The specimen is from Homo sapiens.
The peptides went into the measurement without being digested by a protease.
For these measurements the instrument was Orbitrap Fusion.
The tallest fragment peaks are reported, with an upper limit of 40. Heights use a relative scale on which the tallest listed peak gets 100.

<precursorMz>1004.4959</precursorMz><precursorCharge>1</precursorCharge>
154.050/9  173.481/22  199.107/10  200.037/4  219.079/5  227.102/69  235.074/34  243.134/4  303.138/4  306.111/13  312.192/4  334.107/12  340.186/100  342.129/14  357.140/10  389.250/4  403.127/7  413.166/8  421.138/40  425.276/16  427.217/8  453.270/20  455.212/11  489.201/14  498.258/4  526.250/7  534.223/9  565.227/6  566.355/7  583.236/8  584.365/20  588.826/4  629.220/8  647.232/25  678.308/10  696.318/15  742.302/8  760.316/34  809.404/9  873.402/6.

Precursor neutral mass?
Applying (m/z − 1.00728) × 1 yields 1003.489 Da.

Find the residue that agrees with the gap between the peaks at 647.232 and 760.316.
The gap is 113.084, which matches leucine or isoleucine (L/I), residue mass 113.084.

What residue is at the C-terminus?
L/I, that is, leucine or isoleucine.

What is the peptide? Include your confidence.
SM[Oxidation]ADPELLL [near certain]

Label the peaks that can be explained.
- b2, 235.07
- b3, 306.11
- M[Oxidation]AD internal, 334.11
- PEL internal, 340.19
- DPE internal, 342.13
- b4-64, 357.14
- b4-18, 403.13
- ADPE internal, 413.17
- b4, 421.14
- PELL internal, 453.27
- DPEL internal, 455.21
- y5-18, 566.36
- b6-64, 583.24
- y5, 584.37
- b6-18, 629.22
- b6, 647.23
- b7-64, 696.32
- b7-18, 742.30
- b7, 760.32
- b8-64, 809.40
- b8, 873.40

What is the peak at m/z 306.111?
The ion b3 gives the peak at m/z 306.111; it corresponds to the first 3 residues (SMA), charge 1+.

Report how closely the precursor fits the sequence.
Calculation gives m/z 1004.4969, hence an error of -1.0 ppm.

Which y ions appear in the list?
y5.